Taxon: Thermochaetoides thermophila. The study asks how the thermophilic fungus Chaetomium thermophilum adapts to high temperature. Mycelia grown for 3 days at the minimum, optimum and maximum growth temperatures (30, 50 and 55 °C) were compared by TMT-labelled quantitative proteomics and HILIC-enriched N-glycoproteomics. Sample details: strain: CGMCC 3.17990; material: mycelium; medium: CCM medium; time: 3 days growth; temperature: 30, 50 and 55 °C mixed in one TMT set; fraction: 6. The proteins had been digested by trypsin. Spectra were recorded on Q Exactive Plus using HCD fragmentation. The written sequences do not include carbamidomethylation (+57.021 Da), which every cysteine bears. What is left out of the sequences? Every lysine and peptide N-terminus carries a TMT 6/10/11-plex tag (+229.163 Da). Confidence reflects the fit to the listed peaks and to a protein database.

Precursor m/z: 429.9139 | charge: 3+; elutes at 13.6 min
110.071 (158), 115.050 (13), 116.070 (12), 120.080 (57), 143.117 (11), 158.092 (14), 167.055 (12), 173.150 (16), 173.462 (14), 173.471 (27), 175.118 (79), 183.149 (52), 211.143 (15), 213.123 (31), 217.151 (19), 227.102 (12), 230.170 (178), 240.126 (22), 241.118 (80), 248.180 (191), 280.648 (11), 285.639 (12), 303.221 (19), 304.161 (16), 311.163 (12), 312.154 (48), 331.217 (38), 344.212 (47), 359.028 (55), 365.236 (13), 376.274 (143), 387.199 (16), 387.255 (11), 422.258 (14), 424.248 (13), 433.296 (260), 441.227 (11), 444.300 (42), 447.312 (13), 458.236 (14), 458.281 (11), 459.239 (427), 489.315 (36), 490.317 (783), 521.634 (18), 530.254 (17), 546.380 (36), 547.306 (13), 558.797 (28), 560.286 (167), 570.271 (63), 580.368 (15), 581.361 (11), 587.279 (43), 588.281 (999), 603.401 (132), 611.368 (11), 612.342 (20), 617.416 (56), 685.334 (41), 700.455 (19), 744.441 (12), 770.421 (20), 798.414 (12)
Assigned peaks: 115.050 -> internal GG | 183.149 -> internal PL-CO | 211.143 -> internal PL | 217.151 -> y2++ | 227.102 -> internal EP | 230.170 -> whole tag | 344.212 -> b1 | 376.274 -> y1 | 433.296 -> y2 | 441.227 -> b2-H2O | 459.239 -> b2 | 490.317 -> y3 | 560.286 -> a3 | 570.271 -> b3-H2O | 588.281 -> b3 | 603.401 -> y4 | 685.334 -> b4 | 700.455 -> y5 | 770.421 -> a5 | 798.414 -> b5
Sequence: NDEPLGGK (confidence 99%)
Mods: only the fixed ones | Theoretical neutral mass: 1286.7236 Da | Error: -2.9 ppm | Share of listed intensity explained: 71% | Bonds covered: 7 of 7 | Organism: Chaetomium thermophilum | Observed mass: 1286.720 Da